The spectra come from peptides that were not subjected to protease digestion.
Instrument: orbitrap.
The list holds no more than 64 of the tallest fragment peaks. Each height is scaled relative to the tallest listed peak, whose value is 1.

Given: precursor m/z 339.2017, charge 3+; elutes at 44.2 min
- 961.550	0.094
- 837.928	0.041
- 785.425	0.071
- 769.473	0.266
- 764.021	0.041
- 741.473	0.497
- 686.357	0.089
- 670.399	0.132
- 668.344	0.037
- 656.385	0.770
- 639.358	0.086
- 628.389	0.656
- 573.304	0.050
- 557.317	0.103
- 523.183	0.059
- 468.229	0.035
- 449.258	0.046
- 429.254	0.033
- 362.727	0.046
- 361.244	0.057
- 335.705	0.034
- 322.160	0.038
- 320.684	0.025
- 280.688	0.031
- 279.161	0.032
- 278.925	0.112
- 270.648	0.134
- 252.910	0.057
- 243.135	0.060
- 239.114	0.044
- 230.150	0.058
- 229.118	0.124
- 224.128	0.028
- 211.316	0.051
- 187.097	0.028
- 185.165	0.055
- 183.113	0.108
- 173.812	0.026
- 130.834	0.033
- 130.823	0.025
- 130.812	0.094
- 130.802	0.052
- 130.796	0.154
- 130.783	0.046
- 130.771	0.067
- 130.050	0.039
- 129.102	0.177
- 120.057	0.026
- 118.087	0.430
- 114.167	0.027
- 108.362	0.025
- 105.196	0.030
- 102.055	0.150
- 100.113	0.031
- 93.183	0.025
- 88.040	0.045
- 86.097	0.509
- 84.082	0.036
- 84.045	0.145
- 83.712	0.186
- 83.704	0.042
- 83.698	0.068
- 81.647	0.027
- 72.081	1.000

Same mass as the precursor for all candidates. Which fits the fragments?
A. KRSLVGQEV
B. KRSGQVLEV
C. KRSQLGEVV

The peptide is KRSGQVLEV (B). The counts of b and y ions that match are 2 for A, 6 for B and 3 for C.

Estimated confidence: 0.99
Peak identities: immonium V (72.081); immonium E-H2O (84.045); immonium K-NH3 (84.082); immonium L/I (86.097); immonium E (102.055); y1 (118.087); y2-H2O (229.118); internal LE (243.135); b5-NH3(2+) (270.648); b5(2+) (279.161); b4 (429.254); b5 (557.317); a6 (628.389); b6-NH3 (639.358); b6 (656.385); a7 (741.473); b7 (769.473)